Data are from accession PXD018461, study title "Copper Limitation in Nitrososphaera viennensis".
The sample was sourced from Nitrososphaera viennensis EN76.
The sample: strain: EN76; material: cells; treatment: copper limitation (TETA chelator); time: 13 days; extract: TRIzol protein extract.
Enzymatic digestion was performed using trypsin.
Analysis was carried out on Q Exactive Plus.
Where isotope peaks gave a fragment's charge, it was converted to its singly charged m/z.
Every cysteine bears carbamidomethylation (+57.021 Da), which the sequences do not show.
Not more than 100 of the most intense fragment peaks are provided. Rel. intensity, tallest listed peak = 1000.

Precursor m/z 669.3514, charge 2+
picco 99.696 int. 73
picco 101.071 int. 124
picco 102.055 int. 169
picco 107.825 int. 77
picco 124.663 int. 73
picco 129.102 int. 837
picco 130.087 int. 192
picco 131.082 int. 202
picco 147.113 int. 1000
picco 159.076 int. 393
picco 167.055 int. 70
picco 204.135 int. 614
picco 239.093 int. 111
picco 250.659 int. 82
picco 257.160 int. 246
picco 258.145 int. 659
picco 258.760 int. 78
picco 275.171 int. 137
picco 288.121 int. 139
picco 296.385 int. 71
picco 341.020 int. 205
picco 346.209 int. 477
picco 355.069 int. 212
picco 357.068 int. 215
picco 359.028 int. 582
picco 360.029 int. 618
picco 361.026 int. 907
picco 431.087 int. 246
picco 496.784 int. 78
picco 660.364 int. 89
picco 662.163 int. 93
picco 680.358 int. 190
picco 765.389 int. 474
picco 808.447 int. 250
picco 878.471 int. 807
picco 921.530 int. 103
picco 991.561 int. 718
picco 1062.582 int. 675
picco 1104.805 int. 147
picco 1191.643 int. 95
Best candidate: SAEELKALYEGK, probability 99%
PTMs: none
Formula: C59H96N14O21
Bond coverage: 7 of 11
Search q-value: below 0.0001
Source protein: Sulfurtransferase (NVIE_000340, A0A060HM05)
Protein positions: 241-252
Protein's organism: Nitrososphaera viennensis
Observed mass: 1336.688 Da
Order not fixed by the main ion series: S1-A2, A7-E10
Assignments: 147.113 = y1; 204.135 = y2; 680.358 = y6; 808.447 = y7; 921.530 = y8; 159.076 = b2; 288.121 = b3; 129.102 = y1-H2O; 130.087 = y1-NH3; 131.082 = a2; 102.055 = imm(E)